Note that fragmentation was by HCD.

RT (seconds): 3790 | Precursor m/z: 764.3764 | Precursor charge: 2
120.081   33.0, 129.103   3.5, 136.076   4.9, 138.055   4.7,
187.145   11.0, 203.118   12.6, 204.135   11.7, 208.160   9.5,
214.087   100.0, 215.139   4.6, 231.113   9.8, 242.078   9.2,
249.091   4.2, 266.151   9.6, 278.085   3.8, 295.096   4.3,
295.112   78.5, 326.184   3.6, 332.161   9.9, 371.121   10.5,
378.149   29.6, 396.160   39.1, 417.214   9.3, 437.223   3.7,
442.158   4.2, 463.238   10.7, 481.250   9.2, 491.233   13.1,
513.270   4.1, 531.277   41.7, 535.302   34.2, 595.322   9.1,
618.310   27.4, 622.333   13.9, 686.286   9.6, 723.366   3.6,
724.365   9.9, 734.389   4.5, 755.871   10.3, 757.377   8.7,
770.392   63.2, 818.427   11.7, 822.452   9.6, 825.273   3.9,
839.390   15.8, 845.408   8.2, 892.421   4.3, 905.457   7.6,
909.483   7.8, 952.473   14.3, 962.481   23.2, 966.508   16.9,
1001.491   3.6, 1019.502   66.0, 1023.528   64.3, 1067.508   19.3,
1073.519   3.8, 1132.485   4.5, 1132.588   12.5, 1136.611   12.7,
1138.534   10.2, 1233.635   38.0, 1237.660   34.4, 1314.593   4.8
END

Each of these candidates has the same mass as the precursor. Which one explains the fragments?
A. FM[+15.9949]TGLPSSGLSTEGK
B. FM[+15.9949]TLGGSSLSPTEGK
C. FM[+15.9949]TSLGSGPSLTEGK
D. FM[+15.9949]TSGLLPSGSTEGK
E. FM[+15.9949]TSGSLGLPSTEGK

B = FM[+15.9949]TLGGSSLSPTEGK. Matched b and y ion counts: 6 for A, 11 for B, 5 for C, 5 for D and 6 for E.

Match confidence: 0.99
Peak annotations: 204.14 [y2+], 531.28 [y5+], 618.31 [y6+], 818.43 [y8+], 905.46 [y9+], 962.48 [y10+], 1019.50 [y11+], 1132.59 [y12+], 1233.64 [y13+], 295.11 [b2+], 396.16 [b3+], 129.10 [y1-H2O+], 513.27 [y5-H2O+], 1001.49 [y11-H2O+], 231.11 [b2-CH4SO+], 332.16 [b3-CH4SO+], 378.15 [b3-H2O+], 491.23 [b4-H2O+], 892.42 [b9-H2O+], 187.15 [internal TL-CO], 215.14 [internal TL], 249.09 [internal M[+15.9949]T], 120.08 [immonium F]